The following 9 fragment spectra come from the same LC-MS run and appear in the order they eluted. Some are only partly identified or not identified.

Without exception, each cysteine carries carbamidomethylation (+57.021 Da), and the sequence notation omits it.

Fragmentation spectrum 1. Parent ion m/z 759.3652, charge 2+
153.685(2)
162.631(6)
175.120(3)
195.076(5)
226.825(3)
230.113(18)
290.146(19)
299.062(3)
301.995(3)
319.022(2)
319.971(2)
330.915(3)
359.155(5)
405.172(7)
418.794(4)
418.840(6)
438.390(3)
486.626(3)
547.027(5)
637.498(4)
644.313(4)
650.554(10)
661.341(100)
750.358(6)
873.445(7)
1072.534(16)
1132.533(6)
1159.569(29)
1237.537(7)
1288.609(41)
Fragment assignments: 175.12 y1; 290.15 y2; 405.17 y3; 873.45 y7; 1072.53 y9; 1159.57 y10; 1288.61 y11; 230.11 b2; 359.16 b3; 750.36 parent-H2O²⁺
Peptide: TQESAQLQNLN[Deamidated]DR, 0.98
Theoretical neutral mass: 1516.7118 Da
Bonds covered: 7 of 12
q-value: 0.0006

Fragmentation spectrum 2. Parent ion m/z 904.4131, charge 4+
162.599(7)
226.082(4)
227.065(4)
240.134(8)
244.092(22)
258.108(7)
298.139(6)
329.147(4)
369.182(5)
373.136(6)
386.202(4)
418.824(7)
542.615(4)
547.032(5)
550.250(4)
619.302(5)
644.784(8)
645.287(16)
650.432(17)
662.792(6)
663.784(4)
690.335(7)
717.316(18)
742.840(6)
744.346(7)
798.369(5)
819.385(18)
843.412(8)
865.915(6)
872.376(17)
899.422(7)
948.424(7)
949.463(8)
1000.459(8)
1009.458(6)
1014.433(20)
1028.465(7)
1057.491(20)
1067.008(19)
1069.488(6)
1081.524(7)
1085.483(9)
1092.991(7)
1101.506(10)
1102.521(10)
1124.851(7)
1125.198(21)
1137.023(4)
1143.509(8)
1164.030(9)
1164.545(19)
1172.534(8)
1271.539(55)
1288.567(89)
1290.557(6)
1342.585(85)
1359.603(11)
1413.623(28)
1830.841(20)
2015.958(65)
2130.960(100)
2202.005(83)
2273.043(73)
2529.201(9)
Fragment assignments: 619.30 y5; 690.34 y6; 819.39 y7; 948.42 y8; 1288.57 y11; 644.78 y11²⁺; 1359.60 y12; 744.35 y13²⁺; 1830.84 y16; 2015.96 y18; 2130.96 y19; 2202.01 y20; 1101.51 y20²⁺; 2273.04 y21; 1137.02 y21²⁺; 1172.53 y22²⁺; 1009.46 y29³⁺; 258.11 b2; 717.32 b6; 1014.43 b9; 1085.48 b10; 1271.54 b12; 1342.59 b13; 1413.62 b14; 1164.03 b23²⁺; 386.20 y3-H2O; 1057.49 y19-NH3²⁺; 1092.99 y20-NH3²⁺; 226.08 internal EN-H2O; 244.09 internal EN; 298.14 internal PAE; 329.15 internal AEAG; 373.14 internal ENE
Peptide: EQE[Methyl]STQPAEAGEAAADGQTIEKAPENEEASQEQK, 0.40 / EQESTQPAE[Methyl]AGEAAADGQTIEKAPENEEASQEQK, 0.40
The site of the modification is ambiguous.

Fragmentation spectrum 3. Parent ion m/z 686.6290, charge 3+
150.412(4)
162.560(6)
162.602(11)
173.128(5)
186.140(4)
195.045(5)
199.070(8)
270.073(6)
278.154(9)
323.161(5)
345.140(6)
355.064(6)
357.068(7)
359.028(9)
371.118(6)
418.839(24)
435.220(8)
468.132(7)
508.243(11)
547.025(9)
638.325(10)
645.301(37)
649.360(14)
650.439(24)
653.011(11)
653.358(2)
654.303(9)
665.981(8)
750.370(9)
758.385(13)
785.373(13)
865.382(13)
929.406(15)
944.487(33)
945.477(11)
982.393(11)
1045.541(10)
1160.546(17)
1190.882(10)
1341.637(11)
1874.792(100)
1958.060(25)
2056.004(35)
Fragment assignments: 278.15 y2; 508.24 y4; 645.30 y5; 758.39 y6; 944.49 y8; 1045.54 y9; 1160.55 y10; 345.14 internal DTQ
Peptide: LS[Phospho]GDTDTQDTSVIHTEMK, 0.55 / LSGDT[Phospho]DTQDTSVIHTEMK, 0.25 / LSGDTDT[Phospho]QDTSVIHTEMK, 0.10
The site of the modification is ambiguous.

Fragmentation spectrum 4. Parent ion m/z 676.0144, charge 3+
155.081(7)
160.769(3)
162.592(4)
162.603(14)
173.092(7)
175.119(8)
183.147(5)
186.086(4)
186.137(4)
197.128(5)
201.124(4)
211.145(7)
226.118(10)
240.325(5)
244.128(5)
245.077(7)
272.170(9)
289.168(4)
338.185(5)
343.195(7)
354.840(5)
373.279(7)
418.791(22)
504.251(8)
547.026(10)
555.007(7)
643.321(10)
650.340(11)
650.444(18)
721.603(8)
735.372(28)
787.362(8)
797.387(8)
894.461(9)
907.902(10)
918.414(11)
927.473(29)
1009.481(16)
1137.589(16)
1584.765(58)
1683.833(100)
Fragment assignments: no ion series assigned
Peptide: not identified

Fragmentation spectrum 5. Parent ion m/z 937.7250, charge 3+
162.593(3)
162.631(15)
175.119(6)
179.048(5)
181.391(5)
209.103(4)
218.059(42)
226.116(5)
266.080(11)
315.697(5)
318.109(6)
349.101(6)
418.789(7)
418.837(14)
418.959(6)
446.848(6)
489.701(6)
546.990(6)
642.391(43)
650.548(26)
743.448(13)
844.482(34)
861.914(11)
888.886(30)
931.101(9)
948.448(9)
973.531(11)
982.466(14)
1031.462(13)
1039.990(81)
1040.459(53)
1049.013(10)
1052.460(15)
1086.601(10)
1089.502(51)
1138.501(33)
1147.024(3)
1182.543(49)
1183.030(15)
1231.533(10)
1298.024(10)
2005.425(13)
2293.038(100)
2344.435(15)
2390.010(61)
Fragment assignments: 175.12 y1; 642.39 y5; 743.45 y6; 844.48 y7; 973.53 y8; 1086.60 y9; 1031.46 y17²⁺; 1138.50 y19²⁺; 1231.53 y21²⁺; 218.06 b2; 349.10 b3; 982.47 y17-H3PO4²⁺; 1039.99 y18-H3PO4²⁺; 1089.50 y19-H3PO4²⁺; 2293.04 y20-H3PO4; 1147.02 y20-H3PO4²⁺; 1182.54 y21-H3PO4²⁺; 318.11 internal MAD
Peptide: GCMADVDSGDEYS[Phospho]QELETTPLKER isolated at M+1, 0.75 / GCMADVDS[Phospho]GDEYSQELETTPLKER isolated at M+1, 0.25
The site of the modification is ambiguous.

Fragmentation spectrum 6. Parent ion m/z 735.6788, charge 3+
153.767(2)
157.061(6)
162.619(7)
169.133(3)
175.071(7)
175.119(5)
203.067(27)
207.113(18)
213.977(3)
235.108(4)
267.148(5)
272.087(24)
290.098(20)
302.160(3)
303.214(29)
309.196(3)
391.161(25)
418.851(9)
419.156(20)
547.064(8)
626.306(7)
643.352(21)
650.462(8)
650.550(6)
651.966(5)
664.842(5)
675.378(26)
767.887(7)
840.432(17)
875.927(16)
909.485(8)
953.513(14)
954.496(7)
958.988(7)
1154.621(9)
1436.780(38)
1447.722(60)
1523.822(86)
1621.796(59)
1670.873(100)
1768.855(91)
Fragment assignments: 175.12 y1; 303.21 y2; 643.35 y5; 626.31 y10²⁺; 1447.72 y12; 767.89 y13²⁺; 1621.80 y14; 1768.86 y15; 203.07 b2; 290.10 b3; 840.43 y7-H3PO4; 953.51 y8-H3PO4; 675.38 y12-H3PO4²⁺; 1436.78 y13-H3PO4; 1523.82 y14-H3PO4; 1670.87 y15-H3PO4; 875.93 y15-H2O²⁺; 909.49 y16-H3PO4²⁺; 272.09 b3-H2O; 419.16 b4-H2O; 175.07 a2; 207.11 internal SF-CO; 235.11 internal SF
Peptide: SDSFFSSPVSLIQS[Phospho]PQDKR, 0.99
Theoretical neutral mass: 2204.0151 Da
Bonds covered: 10 of 18

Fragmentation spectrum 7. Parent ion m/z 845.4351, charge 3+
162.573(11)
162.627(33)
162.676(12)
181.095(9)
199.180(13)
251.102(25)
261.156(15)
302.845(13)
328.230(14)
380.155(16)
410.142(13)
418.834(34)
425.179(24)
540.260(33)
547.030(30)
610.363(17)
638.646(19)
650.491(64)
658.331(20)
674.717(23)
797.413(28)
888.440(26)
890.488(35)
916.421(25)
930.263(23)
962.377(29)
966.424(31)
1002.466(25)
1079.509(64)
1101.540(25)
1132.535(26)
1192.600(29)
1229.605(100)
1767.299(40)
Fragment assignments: 261.16 y2; 888.44 y8; 1002.47 y9; 1101.54 y10; 1229.61 y12; 966.42 b9; 1079.51 b10; 540.26 b10²⁺; 1192.60 b11
Peptide: GHLDNISN[Deamidated]NLLIGAVNVENDAVNK, 0.30 / GHLDN[Deamidated]ISNNLLIGAVNVENDAVNK, 0.30 / GHLDNISNN[Deamidated]LLIGAVNVENDAVNK, 0.25
The site of the modification is ambiguous.

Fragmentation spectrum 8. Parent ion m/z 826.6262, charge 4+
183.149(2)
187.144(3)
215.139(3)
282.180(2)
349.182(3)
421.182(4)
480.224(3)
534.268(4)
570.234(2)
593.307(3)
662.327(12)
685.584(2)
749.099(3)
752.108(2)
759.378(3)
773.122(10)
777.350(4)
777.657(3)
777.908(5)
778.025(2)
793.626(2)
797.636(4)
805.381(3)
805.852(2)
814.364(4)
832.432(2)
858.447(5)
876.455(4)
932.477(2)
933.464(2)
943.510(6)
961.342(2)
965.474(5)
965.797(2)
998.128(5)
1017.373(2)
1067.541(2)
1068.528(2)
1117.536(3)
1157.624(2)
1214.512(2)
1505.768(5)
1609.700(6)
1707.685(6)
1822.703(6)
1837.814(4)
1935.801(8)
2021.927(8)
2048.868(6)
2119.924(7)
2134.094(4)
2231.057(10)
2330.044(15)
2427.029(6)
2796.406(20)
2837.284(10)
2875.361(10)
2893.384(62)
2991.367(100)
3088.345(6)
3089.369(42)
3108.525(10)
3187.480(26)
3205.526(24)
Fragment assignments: 349.18 y3; 480.22 y4; 593.31 y5; 1017.37 y16²⁺; 777.66 y19³⁺; 1214.51 y20²⁺; 3089.37 y26; 215.14 b2; 876.46 b8; 1157.62 b11; 662.33 y6-H3PO4; 1707.69 y14-H3PO4; 1822.70 y15-H3PO4; 1935.80 y16-H3PO4; 2048.87 y17-H3PO4; 2119.92 y18-H3PO4; 2330.04 y20-H3PO4; 2837.28 y24-H3PO4; 2991.37 y26-H3PO4; 858.45 b8-H2O; 187.14 a2; 282.18 internal PLA; 421.18 internal PGHE; 534.27 internal PGHEL
Peptide: LTPGHELQPLALIDARPCS[Phospho]RAS[Phospho]S[Phospho]LMSSR, 0.60

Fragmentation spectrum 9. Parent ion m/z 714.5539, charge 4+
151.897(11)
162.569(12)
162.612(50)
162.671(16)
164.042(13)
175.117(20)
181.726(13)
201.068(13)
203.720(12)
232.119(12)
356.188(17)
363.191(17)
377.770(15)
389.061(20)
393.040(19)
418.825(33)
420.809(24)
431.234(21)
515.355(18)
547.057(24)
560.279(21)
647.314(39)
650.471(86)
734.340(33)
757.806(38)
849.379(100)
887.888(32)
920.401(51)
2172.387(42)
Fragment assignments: 175.12 y1; 431.23 y3; 560.28 y4; 647.31 y5; 734.34 y6; 849.38 y7; 920.40 y8; 757.81 b12²⁺
Peptide: KGHYEFPS[Phospho]MEDIMAAFADSSEQQR isolated at M+1, 0.60 / KGHY[Phospho]EFPSMEDIMAAFADSSEQQR isolated at M+1, 0.25
The site of the modification is ambiguous.

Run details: Sample organism: Carassius carassius. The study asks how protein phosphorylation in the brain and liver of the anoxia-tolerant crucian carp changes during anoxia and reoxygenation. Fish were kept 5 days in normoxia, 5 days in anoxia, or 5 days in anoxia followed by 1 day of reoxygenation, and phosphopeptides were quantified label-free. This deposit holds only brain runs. The proteins underwent trypsin digestion. For these measurements the instrument was Q Exactive.